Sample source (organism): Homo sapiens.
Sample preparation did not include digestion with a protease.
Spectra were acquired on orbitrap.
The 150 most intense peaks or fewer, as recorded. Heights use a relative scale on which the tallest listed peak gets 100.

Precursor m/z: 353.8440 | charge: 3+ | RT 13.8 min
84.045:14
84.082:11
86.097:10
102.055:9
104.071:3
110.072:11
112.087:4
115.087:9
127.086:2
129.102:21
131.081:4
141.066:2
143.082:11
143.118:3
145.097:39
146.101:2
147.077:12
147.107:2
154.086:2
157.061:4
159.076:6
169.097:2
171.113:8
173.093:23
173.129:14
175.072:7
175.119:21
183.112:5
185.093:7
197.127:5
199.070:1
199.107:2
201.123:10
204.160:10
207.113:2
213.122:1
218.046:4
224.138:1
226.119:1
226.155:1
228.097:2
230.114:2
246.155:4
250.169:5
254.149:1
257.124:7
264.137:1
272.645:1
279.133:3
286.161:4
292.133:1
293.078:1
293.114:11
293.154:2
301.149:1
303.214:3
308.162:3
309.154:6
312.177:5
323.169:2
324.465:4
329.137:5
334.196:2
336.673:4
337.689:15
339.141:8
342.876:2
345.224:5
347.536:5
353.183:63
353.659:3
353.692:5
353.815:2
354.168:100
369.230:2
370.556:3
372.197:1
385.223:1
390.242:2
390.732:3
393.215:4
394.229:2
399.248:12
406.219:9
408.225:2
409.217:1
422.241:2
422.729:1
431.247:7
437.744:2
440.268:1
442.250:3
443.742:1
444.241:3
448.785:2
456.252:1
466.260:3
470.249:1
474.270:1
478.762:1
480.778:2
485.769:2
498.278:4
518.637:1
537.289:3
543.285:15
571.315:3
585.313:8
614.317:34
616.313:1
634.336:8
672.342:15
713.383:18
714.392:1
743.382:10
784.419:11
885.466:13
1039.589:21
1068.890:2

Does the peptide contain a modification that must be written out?
The answer is no.

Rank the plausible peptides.
SSAAASSSVHR
How sure: near certain

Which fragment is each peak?
- 175.119: y(1)
- 312.177: y(2)
- 498.278: y(4)
- 585.313: y(5)
- 293.154: y(5)^2
- 672.342: y(6)
- 336.673: y(6)^2
- 743.382: y(7)
- 372.197: y(7)^2
- 885.466: y(9)
- 175.072: b(2)
- 157.061: b(2)-H2O
- 228.097: b(3)-H2O
- 147.077: a(2)
- 110.072: imm H
- 112.087: imm R-NH3

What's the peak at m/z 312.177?
m/z 312.177 is y(2): the last 2 residues (HR), charge 1+.

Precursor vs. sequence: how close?
Computed m/z 353.8441, giving -0.3 ppm error.

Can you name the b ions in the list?
b2.

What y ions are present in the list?
y1, y2, y4, y5, y6, y7 and y9.